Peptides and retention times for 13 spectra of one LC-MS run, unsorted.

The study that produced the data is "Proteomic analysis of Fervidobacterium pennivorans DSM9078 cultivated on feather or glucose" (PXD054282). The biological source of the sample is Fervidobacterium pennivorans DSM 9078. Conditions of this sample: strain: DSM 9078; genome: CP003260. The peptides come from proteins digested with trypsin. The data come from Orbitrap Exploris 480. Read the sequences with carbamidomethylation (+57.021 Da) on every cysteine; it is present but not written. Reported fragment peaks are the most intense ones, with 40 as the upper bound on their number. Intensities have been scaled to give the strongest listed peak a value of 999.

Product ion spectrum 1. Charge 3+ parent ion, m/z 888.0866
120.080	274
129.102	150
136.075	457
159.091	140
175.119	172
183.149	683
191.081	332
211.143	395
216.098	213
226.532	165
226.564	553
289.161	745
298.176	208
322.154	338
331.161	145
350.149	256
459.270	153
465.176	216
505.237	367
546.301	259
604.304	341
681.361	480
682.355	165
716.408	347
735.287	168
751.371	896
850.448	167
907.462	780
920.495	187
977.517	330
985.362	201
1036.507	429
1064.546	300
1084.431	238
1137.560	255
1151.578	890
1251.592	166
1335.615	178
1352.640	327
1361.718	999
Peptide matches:
1. YWDYDQNVLITNTEGVFVTDNR 99%
Interpreted peaks: 751.371 = y(6)+, 907.462 = y(8)+, 289.161 = y(2)+, 136.075 = imm Y, 1036.507 = y(9)+, 505.237 = y(4)+, 604.304 = y(5)+, 322.154 = a(2)+, 1352.640 = y(12)+, 120.080 = imm F, 350.149 = b(2)+, 1137.560 = y(10)+, 1084.431 = b(8)+, 465.176 = b(3)+, 216.098 = internal TN, 985.362 = b(7)+, 1335.615 = y(12)-NH3+, 175.119 = y(1)+, 850.448 = y(7)+, 1251.592 = y(11)+, 159.091 = imm W
Recorded at 97.2 min

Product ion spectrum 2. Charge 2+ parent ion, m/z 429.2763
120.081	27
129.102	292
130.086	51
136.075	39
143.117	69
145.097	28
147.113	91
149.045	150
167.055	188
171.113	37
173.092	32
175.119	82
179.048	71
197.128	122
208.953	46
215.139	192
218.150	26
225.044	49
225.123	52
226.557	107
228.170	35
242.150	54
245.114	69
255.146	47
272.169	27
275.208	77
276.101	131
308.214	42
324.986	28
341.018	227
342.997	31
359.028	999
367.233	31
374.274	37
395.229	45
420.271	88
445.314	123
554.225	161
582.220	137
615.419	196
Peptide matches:
1. ELGLAVKK 99%
Interpreted peaks: 129.102 = y(1)-H2O+, 615.419 = y(6)+, 215.139 = a(2)+, 445.314 = y(4)+, 147.113 = y(1)+, 420.271 = prec-H2O++, 275.208 = y(2)+, 242.150 = internal GLA, 225.123 = b(2)-H2O+, 130.086 = y(1)-NH3+, 395.229 = b(4)-H2O+, 308.214 = y(6)++, 374.274 = y(3)+
Recorded at 23.9 min

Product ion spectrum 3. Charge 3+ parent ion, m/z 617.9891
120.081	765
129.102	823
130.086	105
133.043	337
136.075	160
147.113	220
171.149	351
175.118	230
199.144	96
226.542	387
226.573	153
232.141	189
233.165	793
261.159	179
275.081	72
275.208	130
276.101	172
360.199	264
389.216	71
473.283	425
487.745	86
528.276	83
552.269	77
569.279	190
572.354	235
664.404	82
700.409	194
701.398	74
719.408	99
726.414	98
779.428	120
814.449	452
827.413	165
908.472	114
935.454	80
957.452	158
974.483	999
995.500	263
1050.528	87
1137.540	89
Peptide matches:
1. VVKDLNGMSEDEFLKK 99%
Interpreted peaks: 129.102 = y(1)-H2O+, 120.081 = imm F, 171.149 = a(2)+, 995.500 = y(8)+, 147.113 = y(1)+, 276.101 = internal GMS, 827.413 = y(14)++, 275.208 = y(2)+, 779.428 = y(6)+, 908.472 = y(7)+, 130.086 = y(1)-NH3+, 726.414 = b(7)+, 199.144 = b(2)+, 664.404 = y(5)+
Recorded at 47.0 min

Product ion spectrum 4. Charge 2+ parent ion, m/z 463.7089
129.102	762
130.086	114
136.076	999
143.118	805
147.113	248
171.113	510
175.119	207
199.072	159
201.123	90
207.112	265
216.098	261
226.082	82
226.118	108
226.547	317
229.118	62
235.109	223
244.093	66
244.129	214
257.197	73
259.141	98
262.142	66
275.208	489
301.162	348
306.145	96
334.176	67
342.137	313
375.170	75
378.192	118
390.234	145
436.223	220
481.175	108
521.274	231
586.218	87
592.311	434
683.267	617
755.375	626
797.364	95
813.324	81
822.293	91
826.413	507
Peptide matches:
1. IDESGYDK 95%
Interpreted peaks: 136.076 = imm Y, 129.102 = y(1)-H2O+, 147.113 = y(1)+, 244.129 = y(2)-H2O+, 130.086 = y(1)-NH3+, 201.123 = a(2)+, 813.324 = y(7)+, 262.142 = y(2)+, 229.118 = b(2)+
Recorded at 17.3 min

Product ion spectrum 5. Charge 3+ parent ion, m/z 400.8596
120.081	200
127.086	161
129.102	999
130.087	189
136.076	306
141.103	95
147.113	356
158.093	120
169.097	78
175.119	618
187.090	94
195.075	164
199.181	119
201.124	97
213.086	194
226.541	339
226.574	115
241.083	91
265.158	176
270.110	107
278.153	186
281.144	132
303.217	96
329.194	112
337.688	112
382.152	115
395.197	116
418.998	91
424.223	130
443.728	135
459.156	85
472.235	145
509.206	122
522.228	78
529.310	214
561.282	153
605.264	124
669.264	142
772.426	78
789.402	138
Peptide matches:
1. QEGPDLHNYK 99%
Interpreted peaks: 129.102 = y(1)-H2O+, 147.113 = y(1)+, 136.076 = imm Y, 130.087 = y(1)-NH3+, 561.282 = y(4)+, 472.235 = y(8)++, 789.402 = y(6)+, 443.728 = y(7)++, 281.144 = y(4)++, 424.223 = y(3)+, 509.206 = b(5)-H2O+, 395.197 = y(6)++, 337.688 = y(5)++, 270.110 = internal GPD, 241.083 = b(2)-NH3+
Recorded at 21.1 min

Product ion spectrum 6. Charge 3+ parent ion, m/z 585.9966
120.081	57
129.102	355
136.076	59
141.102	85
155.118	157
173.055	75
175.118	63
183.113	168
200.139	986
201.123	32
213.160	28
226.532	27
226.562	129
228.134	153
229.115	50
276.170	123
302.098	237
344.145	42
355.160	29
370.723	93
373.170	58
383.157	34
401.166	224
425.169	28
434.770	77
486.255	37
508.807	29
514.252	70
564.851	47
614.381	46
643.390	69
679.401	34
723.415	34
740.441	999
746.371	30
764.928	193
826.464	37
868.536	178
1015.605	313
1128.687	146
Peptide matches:
1. NIGDEVIFKPGGIIQR 99%
Interpreted peaks: 740.441 = y(7)+, 200.139 = a(2)+, 1015.605 = y(9)+, 302.098 = internal GDE, 401.166 = internal GDEV, 764.928 = y(14)++, 868.536 = y(8)+, 228.134 = b(2)+, 1128.687 = y(10)+, 276.170 = internal FK, 370.723 = y(7)++, 434.770 = y(8)++, 173.055 = internal GD, 643.390 = y(6)+, 175.118 = y(1)+, 120.081 = imm F, 564.851 = y(10)++, 614.381 = y(11)++, 344.145 = internal DEV, 383.157 = b(4)-NH3+, 723.415 = y(7)-NH3+, 213.160 = internal VI
Recorded at 70.6 min

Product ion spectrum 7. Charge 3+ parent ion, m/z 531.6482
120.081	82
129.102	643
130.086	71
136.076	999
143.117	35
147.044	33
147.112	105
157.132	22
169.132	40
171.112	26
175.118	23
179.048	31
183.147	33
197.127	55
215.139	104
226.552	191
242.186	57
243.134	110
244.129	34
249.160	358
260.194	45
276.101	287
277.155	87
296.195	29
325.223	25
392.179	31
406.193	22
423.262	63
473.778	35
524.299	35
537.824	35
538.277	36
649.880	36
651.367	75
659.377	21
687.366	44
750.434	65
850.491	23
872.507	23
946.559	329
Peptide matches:
1. YLEIKPVVLDYIK 99%
Interpreted peaks: 136.076 = imm Y, 129.102 = y(1)-H2O+, 249.160 = a(2)+, 946.559 = y(8)+, 243.134 = internal LE, 147.112 = y(1)+, 215.139 = internal LE-CO, 277.155 = b(2)+, 651.367 = y(5)+, 130.086 = y(1)-NH3+, 750.434 = y(6)+, 423.262 = y(3)+, 242.186 = y(2)-H2O+, 197.127 = internal PV, 260.194 = y(2)+, 687.366 = internal PVVLDY, 169.132 = internal PV-CO, 538.277 = y(4)+, 649.880 = y(11)-H2O++, 473.778 = y(8)++, 537.824 = y(9)++, 392.179 = internal LDY, 296.195 = internal PVV, 325.223 = internal KPV, 406.193 = b(3)+
Recorded at 82.7 min

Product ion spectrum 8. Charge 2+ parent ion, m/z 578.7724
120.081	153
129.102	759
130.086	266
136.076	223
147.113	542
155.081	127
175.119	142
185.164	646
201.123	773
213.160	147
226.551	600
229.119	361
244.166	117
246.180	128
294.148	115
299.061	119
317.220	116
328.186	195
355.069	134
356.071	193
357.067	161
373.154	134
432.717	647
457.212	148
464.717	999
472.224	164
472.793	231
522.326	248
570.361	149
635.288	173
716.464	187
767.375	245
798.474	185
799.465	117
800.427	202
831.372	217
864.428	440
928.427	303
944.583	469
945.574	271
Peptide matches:
1. VEPGAM(ox)VYM(ox)K 99%
Interpreted peaks: 464.717 = y(8)++, 201.123 = a(2)+, 129.102 = y(1)-H2O+, 432.717 = y(8)-CH4SO++, 147.113 = y(1)+, 864.428 = y(8)-CH4SO+, 229.119 = b(2)+, 928.427 = y(8)+, 130.086 = y(1)-NH3+, 767.375 = y(7)-CH4SO+, 136.076 = imm Y, 831.372 = y(7)+, 635.288 = internal PGAM(ox)VY, 472.224 = internal PGAM(ox)V, 457.212 = y(3)+, 373.154 = internal PGAM(ox), 294.148 = y(2)+
Recorded at 23.9 min

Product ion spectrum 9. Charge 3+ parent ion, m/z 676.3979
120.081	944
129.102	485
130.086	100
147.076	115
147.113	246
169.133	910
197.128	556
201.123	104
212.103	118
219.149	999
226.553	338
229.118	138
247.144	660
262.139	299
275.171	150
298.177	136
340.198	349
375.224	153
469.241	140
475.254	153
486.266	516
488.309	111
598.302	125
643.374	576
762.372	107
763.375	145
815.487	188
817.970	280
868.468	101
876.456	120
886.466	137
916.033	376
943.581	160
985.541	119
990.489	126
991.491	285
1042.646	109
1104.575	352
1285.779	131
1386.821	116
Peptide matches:
1. VPPVTFTGSVVKDIVLIDK 99%
Interpreted peaks: 120.081 = imm F, 169.133 = a(2)+, 643.374 = y(18)+++, 197.128 = b(2)+, 129.102 = y(1)-H2O+, 916.033 = y(17)++, 262.139 = y(2)+, 817.970 = y(15)++, 147.113 = y(1)+, 815.487 = y(7)+, 943.581 = y(8)+, 375.224 = y(3)+, 229.118 = internal DI, 886.466 = b(9)+, 298.177 = internal PVT, 1285.779 = y(12)+, 985.541 = b(10)+, 1386.821 = y(13)+, 488.309 = y(4)+, 1042.646 = y(9)+, 201.123 = internal VT, 130.086 = y(1)-NH3+
Recorded at 89.0 min

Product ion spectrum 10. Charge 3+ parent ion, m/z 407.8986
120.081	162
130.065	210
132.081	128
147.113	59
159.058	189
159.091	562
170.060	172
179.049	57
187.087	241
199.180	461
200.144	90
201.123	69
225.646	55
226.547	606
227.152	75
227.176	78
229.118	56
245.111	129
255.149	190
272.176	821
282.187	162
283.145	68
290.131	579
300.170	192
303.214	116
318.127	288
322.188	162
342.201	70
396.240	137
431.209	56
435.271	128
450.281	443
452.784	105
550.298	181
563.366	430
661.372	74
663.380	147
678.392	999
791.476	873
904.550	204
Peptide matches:
1. MWIIDIFRK 99%
Interpreted peaks: 678.392 = y(5)+, 791.476 = y(6)+, 272.176 = internal WI-CO, 290.131 = a(2)+, 159.091 = imm W, 199.180 = internal II-CO, 450.281 = y(3)+, 563.366 = y(4)+, 318.127 = b(2)+, 300.170 = internal WI, 120.081 = imm F, 282.187 = y(4)++, 396.240 = y(6)++, 303.214 = y(2)+, 452.784 = y(7)++, 227.176 = internal II, 661.372 = y(5)-NH3+, 342.201 = internal IID, 201.123 = internal ID-CO, 147.113 = y(1)+, 431.209 = b(3)+, 229.118 = internal ID, 225.646 = y(3)++
Recorded at 92.5 min

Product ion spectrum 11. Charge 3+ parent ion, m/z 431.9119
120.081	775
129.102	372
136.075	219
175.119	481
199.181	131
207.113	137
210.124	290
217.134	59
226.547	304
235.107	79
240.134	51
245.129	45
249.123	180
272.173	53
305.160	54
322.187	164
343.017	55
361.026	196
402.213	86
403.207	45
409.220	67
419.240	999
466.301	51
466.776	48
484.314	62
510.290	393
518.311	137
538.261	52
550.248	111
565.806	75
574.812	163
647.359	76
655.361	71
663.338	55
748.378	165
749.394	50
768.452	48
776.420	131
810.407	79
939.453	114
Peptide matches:
1. LLKEYEVPFR 99%
Interpreted peaks: 419.240 = y(3)+, 120.081 = imm F, 175.119 = y(1)+, 210.124 = y(3)++, 136.075 = imm Y, 322.187 = y(2)+, 518.311 = y(4)+, 776.420 = b(6)+, 199.181 = a(2)+, 939.453 = y(7)+, 550.248 = internal KEYE, 402.213 = y(3)-NH3+, 810.407 = y(6)+, 647.359 = y(5)+, 484.314 = b(4)+, 217.134 = internal PF-CO, 305.160 = y(2)-NH3+, 466.301 = b(4)-H2O+, 245.129 = internal PF
Recorded at 54.1 min

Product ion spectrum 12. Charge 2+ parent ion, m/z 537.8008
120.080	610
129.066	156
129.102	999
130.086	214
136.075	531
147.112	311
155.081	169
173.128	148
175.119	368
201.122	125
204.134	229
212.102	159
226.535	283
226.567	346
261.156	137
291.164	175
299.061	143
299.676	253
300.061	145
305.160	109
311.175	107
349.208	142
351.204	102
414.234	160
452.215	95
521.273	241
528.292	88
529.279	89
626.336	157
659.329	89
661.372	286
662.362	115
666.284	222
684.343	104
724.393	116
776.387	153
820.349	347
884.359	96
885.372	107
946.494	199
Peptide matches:
1. KGLDPNVFGK 99%
Interpreted peaks: 129.102 = y(1)-H2O+, 120.080 = imm F, 147.112 = y(1)+, 661.372 = y(6)+, 204.134 = y(2)+, 130.086 = y(1)-NH3+, 946.494 = y(9)+, 414.234 = b(4)+, 776.387 = y(7)+, 724.393 = b(7)+, 351.204 = y(3)+, 529.279 = prec-NH3++
Recorded at 40.1 min

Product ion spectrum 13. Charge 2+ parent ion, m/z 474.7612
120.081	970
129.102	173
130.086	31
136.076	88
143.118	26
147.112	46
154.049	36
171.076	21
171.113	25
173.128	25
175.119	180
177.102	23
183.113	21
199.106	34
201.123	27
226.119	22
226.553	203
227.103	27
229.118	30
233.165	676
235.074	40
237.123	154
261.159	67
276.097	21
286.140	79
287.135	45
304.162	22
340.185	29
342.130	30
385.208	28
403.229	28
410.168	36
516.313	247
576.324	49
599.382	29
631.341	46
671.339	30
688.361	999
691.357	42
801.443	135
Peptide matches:
1. FIGDLVER 99%
Interpreted peaks: 688.361 = y(6)+, 120.081 = imm F, 233.165 = a(2)+, 516.313 = y(4)+, 175.119 = y(1)+, 801.443 = y(7)+, 286.140 = internal IGD, 261.159 = b(2)+, 631.341 = y(5)+, 287.135 = y(2)-NH3+, 671.339 = y(6)-NH3+, 229.118 = internal DL, 403.229 = y(3)+, 385.208 = internal GDLV, 201.123 = internal DL-CO, 143.118 = internal IG-CO, 171.113 = internal IG, 304.162 = y(2)+
Recorded at 57.8 min